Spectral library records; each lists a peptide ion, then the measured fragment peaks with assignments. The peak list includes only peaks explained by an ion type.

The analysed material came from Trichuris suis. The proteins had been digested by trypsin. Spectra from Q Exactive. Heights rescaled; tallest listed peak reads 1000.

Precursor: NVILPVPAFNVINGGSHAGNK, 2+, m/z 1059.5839
147.113 : 155 <y(1)>
169.097 : 93 <int PA>
169.134 : 94 <int PV-CO>
183.149 : 59 <int LP-CO>
186.124 : 425 <a(2)>
197.129 : 73 <int PV>
211.144 : 82 <int LP>
214.119 : 862 <b(2)>
299.208 : 84 <a(3)>
309.193 : 54 <b(3)-H2O>
327.203 : 1000 <b(3)>
430.210 : 58 <int PAFN>
440.288 : 82 <b(4)>
529.280 : 100 <int PAFNV>
537.340 : 53 <b(5)>
670.324 : 59 <y(7)>
727.348 : 145 <y(8)>
733.368 : 87 <y(15)-NH3²⁺>
741.877 : 272 <y(15)²⁺>
824.362 : 68 <y(9)-NH3>
841.394 : 220 <y(9)>
954.483 : 194 <y(10)>
1167.584 : 106 <y(12)>
1314.645 : 100 <y(13)>
1464.746 : 56 <y(15)-H2O>
1465.718 : 138 <y(15)-NH3>
1482.748 : 672 <y(15)>
1581.800 : 55 <y(16)>
1661.843 : 114 <y(17)-NH3>
1678.867 : 611 <y(17)>
1791.958 : 74 <y(18)>
Assignment confidence: fairly confident

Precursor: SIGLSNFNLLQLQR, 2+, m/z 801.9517
120.081 : 776 <immonium F>
143.118 : 241 <int IG-CO>
171.113 : 180 <int IG>
173.129 : 880 <a(2)>
175.119 : 532 <y(1)>
201.124 : 495 <b(2)>
202.082 : 101 <int SN>
240.134 : 117 <b(3)-H2O>
242.149 : 86 <int LQ>
258.145 : 874 <b(3)>
303.178 : 194 <y(2)>
375.206 : 141 <int FNL>
416.263 : 280 <y(3)>
544.320 : 449 <y(4)>
657.405 : 578 <y(5)>
770.492 : 280 <y(6)>
867.499 : 92 <y(7)-NH3>
884.533 : 678 <y(7)>
1031.599 : 434 <y(8)>
1145.641 : 455 <y(9)>
1215.649 : 123 <y(10)-NH3>
1232.676 : 1000 <y(10)>
1402.777 : 437 <y(12)>
Assignment confidence: confident

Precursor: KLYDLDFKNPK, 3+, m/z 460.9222
101.108 : 58 <a(1)>
120.081 : 754 <immonium F>
129.102 : 1000 <y(1)-H2O>
130.086 : 167 <y(1)-NH3>
136.076 : 534 <immonium Y>
147.113 : 265 <y(1)>
226.155 : 117 <y(2)-H2O>
244.166 : 292 <y(2)>
251.103 : 59 <int YD-CO>
276.170 : 82 <int FK>
279.098 : 88 <int YD>
317.188 : 223 <b(5)²⁺>
341.179 : 80 <y(3)-NH3>
344.145 : 86 <int DLD>
358.209 : 212 <y(3)>
390.215 : 88 <int FKN>
392.184 : 88 <int LYD>
486.305 : 213 <y(4)>
503.250 : 108 <b(4)-NH3>
507.208 : 58 <int YDLD>
520.278 : 121 <b(4)>
570.290 : 80 <y(9)²⁺>
618.322 : 371 <y(10)-NH3²⁺>
731.363 : 68 <b(6)-NH3>
748.396 : 194 <b(6)>
976.508 : 92 <y(8)>
Assignment confidence: confident

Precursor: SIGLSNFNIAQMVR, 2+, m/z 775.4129
120.081 : 356 <immonium F>
143.118 : 204 <int IG-CO>
158.093 : 48 <y(1)-NH3>
171.112 : 172 <int IG>
173.129 : 981 <a(2)>
175.119 : 315 <y(1)>
201.123 : 486 <b(2)>
202.083 : 77 <int SN>
240.134 : 79 <b(3)-H2O>
258.145 : 777 <b(3)>
260.107 : 162 <int QM>
262.118 : 75 <int NF>
274.187 : 82 <y(2)>
343.233 : 90 <a(4)>
371.228 : 61 <b(4)>
375.205 : 49 <int FNI>
405.227 : 187 <y(3)>
533.286 : 205 <y(4)>
604.325 : 645 <y(5)>
717.404 : 306 <y(6)>
814.417 : 71 <y(7)-NH3>
831.450 : 599 <y(7)>
961.501 : 62 <y(8)-NH3>
978.524 : 519 <y(8)>
1092.565 : 472 <y(9)>
1162.565 : 120 <y(10)-NH3>
1179.595 : 1000 <y(10)>
1292.670 : 85 <y(11)>
1349.690 : 393 <y(12)>
Assignment confidence: confident